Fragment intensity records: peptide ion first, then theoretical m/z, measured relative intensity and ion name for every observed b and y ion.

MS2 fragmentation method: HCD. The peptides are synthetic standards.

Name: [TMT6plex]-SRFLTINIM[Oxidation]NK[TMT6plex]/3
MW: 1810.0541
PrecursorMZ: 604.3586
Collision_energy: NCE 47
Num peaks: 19
237.155 54 b2^2
310.690 20 b3^2
317.202 27 b1
319.181 3 y3^2
367.232 15 b4^2
376.276 99 y1
417.755 65 b5^2
473.303 36 b2
474.297 36 b6^2
490.319 93 y2
531.319 100 b7^2
587.861 9 b8^2
620.372 8 b3
637.354 8 y3
733.456 9 b4
750.438 7 y4
834.503 26 b5
947.588 11 b6
1061.630 34 b7

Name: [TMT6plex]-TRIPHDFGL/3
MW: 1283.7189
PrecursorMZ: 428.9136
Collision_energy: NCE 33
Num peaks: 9
132.102 12 y1
189.123 8 y2
244.163 2 b2^2
349.232 3 b4^2
417.761 16 b5^2
475.274 100 b6^2
487.319 1 b2
548.809 13 b7^2
577.319 30 b8^2

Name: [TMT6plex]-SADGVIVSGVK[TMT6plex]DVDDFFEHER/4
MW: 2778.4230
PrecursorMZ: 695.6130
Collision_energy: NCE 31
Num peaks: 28
175.119 3 y1
432.704 2 y6^2
441.220 5 y3
490.217 2 y7^2
503.266 4 b3
560.288 25 b4
570.263 4 y4
636.981 10 y14^3
659.356 100 b5
670.004 6 y15^3
707.699 5 y16^3
717.331 7 y5
772.440 58 b6
793.961 3 b12^2
833.407 11 y11^2
864.400 8 y6
871.509 5 b7
882.941 11 y12^2
901.009 2 b14^2
911.452 32 y13^2
954.968 83 y14^2
958.541 8 b8
979.427 7 y7
1004.502 43 y15^2
1061.044 11 y16^2
1094.454 10 y8
1193.522 2 y9
1308.549 2 y10

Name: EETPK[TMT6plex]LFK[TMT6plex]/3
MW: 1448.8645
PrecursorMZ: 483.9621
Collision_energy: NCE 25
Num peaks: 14
259.092 14 b2
262.176 3 y2^2
318.718 3 y3^2
360.140 4 b3
376.276 35 y1
407.729 1 b5^2
464.271 4 b6^2
497.347 12 y4^2
523.344 53 y2
537.805 2 b7^2
545.873 100 y5^2
596.397 33 y6^2
636.428 21 y3
660.918 2 y7^2

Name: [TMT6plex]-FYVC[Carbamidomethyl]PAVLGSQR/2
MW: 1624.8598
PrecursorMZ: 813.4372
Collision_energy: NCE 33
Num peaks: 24
175.119 40 y1
303.178 6 y2
377.239 100 b1
390.210 4 y3
414.240 1 y8^2
447.231 15 y4
494.256 2 y9^2
540.302 78 b2
560.315 16 y5
639.370 59 b3
659.383 6 y6
730.421 5 y7
799.401 60 b4
827.473 68 y8
896.454 1 b5
967.491 22 b6
987.504 52 y9
1066.559 23 b7
1086.572 31 y10
1179.643 11 b8
1236.665 3 b9
1249.636 40 y11
1323.697 3 b10
1451.755 5 b11

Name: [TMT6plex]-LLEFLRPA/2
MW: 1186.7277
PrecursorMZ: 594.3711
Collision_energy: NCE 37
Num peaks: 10
187.108 60 y2
343.209 6 y3
343.254 49 b1
456.338 16 b2
501.321 100 b6^2
549.847 9 b7^2
585.381 66 b3
603.361 26 y5
732.449 59 b4
845.488 50 y7

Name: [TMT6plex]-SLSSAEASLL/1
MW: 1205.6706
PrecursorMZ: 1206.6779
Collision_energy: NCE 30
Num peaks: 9
317.202 17 b1
430.286 26 b2
517.318 29 b3
604.350 35 b4
675.387 38 b5
804.430 100 b6
875.467 87 b7
962.499 90 b8
1075.583 36 b9

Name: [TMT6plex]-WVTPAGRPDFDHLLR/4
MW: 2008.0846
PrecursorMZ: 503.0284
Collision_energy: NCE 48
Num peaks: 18
175.119 54 y1
269.677 7 y4^2
288.203 24 y2
400.724 1 y6^2
401.287 28 y3
416.250 100 b1
499.293 1 b7^2
506.764 2 y8^2
515.318 35 b2
538.346 37 y4
605.333 5 b9^2
616.366 9 b3
648.844 3 y11^2
653.373 3 y5
736.380 3 b11^2
800.441 6 y6
915.468 2 y7
1012.521 7 y8